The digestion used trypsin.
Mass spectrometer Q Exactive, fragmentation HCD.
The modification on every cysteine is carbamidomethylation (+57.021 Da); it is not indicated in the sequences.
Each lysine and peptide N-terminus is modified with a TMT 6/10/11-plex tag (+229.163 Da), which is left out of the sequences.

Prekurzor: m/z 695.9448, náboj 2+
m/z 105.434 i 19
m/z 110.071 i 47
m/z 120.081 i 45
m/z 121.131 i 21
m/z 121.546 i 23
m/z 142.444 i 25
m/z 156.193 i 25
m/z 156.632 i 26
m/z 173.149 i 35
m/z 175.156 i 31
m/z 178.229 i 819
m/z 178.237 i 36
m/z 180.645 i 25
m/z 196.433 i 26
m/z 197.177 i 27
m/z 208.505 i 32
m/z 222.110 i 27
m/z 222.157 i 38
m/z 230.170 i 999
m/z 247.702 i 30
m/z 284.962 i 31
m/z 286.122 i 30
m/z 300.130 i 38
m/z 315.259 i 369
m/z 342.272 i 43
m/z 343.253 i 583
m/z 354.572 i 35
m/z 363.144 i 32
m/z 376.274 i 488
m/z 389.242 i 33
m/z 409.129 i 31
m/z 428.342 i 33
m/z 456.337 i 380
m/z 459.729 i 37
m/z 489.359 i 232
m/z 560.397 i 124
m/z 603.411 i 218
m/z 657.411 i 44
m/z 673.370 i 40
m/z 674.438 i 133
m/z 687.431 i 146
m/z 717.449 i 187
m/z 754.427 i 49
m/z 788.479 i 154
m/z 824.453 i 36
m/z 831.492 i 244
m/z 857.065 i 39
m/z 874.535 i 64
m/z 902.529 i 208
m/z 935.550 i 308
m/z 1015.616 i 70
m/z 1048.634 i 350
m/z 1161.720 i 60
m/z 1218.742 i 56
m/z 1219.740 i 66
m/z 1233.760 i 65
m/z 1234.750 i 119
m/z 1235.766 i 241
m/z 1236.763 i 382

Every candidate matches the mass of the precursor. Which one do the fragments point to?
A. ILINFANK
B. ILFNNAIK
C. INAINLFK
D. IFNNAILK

Answer: B
b and y ions that find a matching peak: 6 for A, 14 for B, 4 for C and 6 for D.

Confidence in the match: 0.99
Interpreted peaks: 230.170 [cleaved tag] | 343.253 [b1] | 376.274 [y1] | 456.337 [b2] | 315.259 [a1] | 1048.634 [y7] | 935.550 [y6] | 831.492 [b5] | 489.359 [y2] | 603.411 [b3] | 902.529 [b6] | 717.449 [b4] | 788.479 [y5] | 687.431 [precursor-NH3^2+] | 674.438 [y4] | 560.397 [y3] | 1015.616 [b7] | 874.535 [a6] | 120.081 [imm F] | 657.411 [y4-NH3] | 300.130 [internal NNA] | 428.342 [a2]